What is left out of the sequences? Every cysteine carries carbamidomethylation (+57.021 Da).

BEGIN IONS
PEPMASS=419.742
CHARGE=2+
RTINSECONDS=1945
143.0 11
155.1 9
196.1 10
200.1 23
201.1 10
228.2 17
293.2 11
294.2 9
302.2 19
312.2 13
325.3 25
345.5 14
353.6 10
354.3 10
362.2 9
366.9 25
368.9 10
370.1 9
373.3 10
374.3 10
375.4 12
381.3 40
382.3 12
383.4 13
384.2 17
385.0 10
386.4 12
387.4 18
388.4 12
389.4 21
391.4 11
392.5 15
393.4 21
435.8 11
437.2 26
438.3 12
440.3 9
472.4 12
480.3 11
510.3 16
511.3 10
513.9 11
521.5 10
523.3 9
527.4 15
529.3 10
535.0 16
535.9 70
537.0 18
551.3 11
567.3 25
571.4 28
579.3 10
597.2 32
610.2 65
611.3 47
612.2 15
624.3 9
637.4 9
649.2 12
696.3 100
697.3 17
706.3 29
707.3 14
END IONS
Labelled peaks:
| m/z | ion |
|---|---|
| 155.1 | y1+ |
| 325.3 | y3+ |
| 567.3 | y5+ |
| 696.3 | y6+ |
| 143.0 | b2+ |
| 571.4 | b6+ |
| 697.3 | y6+ isotope |
Rank 1: AAEEIGIK(+8)
P(correct): 0.99
Modifications: a heavy SILAC label on K8
Calculated mass: 837.4687 Da
Matched intensity: 18%
Cleavages seen: 5 of 7
Organism: Homo sapiens
Precursor neutral mass: 837.469 Da

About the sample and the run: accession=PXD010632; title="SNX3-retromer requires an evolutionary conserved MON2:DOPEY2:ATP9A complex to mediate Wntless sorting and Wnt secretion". In terms of species, the sample is from Homo sapiens. Conditions of this sample: strain: RPE-1; material: cell lysate; extract: GFP nanotrap immunoprecipitation; silac channels: GFP (light), GFP-SNX3 (medium), GFP-SNX12 (heavy). Digestion: trypsin. Acquisition: CID on LTQ Orbitrap Velos. Fragment tolerance: 0.5 m/z.